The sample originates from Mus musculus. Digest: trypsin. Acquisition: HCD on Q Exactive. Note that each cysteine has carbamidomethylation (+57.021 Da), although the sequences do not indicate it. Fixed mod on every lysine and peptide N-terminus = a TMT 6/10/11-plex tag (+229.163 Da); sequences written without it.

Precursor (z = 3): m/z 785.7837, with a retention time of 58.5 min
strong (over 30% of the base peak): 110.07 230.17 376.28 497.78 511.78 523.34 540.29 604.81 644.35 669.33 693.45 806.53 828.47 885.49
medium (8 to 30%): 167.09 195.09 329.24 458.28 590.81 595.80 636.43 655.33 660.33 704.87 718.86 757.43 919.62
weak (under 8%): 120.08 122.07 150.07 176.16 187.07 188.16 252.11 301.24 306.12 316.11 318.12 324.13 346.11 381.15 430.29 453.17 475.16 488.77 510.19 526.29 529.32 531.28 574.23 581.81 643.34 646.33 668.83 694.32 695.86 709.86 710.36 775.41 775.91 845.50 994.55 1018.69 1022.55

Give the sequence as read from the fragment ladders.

A neutral mass of 2354.329 Da follows from the precursor at m/z 785.7837 with charge 3+.

y series, read from the C-terminus, starting from water plus a proton (19.018):
y1 376.28: +357.26 = K(+229.16)
y2 523.34: +147.06 = F
y3 636.43: +113.09 = L/I
y4 693.45: +57.02 = G
y5 806.53: +113.08 = L/I
y6 919.62: +113.09 = L/I
y7 1018.69: +99.07 = V
Delta mass, final y ion to intact peptide (MH+): 1336.65 = an unresolved gap

Start at 1.007 (a proton) and follow the b series from the N-terminus:
b1 329.24: +328.23 = V with the terminal +229.16
b2 458.28: +129.04 = E
b3 529.32: +71.04 = A
b4 644.35: +115.03 = D
b5 757.43: +113.08 = L/I
b6 828.47: +71.04 = A
b7 885.49: +57.02 = G
b8 1022.55: +137.06 = H

The complement of y 1018.69 lies 315.10 from b 1022.55: a gap consistent with E + W

Reading, N- to C-terminus: VEADLAGH[gap 315.10]VLLGLFK (unresolved stretches are given as masses). L = Leu or Ile.

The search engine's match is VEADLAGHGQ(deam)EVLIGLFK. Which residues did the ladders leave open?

- GQ(deam)E: calculated 315.107, observed 315.10
Calculated mass 2354.325 Da; observed 2354.329 Da.

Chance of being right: 0.99
Peaks accounted for: 669.33 [b11++]; 110.07 [imm(H)]; 693.45 [y4+]; 885.49 [b7+]; 644.35 [b4+]; 604.81 [b10++]; 230.17 [tag ion]; 376.28 [y1+]; 523.34 [y2+]; 540.29 [b9++]; 806.53 [y5+]; 828.47 [b6+]; 511.78 [b8++]; 757.43 [b5+]; 718.86 [b12++]; 636.43 [y3+]; 167.09 [int GH-CO]; 919.62 [y6+]; 195.09 [int GH]; 660.33 [b11-H2O++]; 458.28 [b2+]; 329.24 [b1+]; 595.80 [b10-H2O++]; 187.07 [int AD]; 301.24 [a1+]; 710.36 [b12-H2O++ 13C]; 453.17 [int HGQ(deam)E]; 316.11 [int EAD]; 709.86 [b12-H2O++]; 529.32 [b3+]; 1018.69 [y7+]; 252.11 [int GHG]; 775.91 [b13++ 13C]; 775.41 [b13++]; 1022.55 [b8+]; 531.28 [b9-H2O++]; 381.15 [int GHGQ(deam)]; 324.13 [int HGQ(deam)]; 994.55 [a8+]; 430.29 [a2+]; 120.08 [imm(F)]